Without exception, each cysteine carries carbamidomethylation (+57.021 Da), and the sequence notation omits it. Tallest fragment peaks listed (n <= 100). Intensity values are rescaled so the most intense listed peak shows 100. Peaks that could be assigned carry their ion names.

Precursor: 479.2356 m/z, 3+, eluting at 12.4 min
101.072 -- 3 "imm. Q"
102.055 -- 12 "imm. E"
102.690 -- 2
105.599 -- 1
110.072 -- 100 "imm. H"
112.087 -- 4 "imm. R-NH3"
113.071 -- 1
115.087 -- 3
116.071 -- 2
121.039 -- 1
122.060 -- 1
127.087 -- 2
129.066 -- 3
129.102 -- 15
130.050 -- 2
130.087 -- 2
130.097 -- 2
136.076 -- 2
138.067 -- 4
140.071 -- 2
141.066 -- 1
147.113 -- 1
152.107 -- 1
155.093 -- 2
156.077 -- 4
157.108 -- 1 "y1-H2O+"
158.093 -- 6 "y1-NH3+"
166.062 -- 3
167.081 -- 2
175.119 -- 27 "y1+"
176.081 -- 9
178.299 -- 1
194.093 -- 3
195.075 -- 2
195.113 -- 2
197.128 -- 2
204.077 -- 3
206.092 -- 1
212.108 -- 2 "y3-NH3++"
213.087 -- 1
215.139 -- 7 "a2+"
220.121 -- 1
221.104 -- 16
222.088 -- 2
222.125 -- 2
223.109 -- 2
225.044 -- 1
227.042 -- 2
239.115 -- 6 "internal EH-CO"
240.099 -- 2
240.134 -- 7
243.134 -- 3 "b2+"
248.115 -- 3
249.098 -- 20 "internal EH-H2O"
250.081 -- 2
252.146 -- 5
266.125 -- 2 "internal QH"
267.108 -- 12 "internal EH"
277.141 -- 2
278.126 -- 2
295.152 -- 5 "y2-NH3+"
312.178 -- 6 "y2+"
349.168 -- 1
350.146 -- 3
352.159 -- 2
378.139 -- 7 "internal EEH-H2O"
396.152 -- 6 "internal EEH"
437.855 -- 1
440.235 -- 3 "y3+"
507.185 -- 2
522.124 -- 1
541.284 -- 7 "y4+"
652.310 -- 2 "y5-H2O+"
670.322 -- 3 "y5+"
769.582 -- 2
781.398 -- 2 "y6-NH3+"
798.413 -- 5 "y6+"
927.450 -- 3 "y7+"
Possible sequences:
  LEEHEKETQHR (confident)
PTMs: none
Molecular formula: C59H94N20O22
Explained intensity: 63%
Bond coverage: 8 of 10
Measured neutral mass: 1434.685 Da
Termini: one end was not made by the enzyme
Order not fixed by the main ion series: L1-E2, E3-H4

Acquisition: The sample was digested using trypsin. Fragmented by HCD.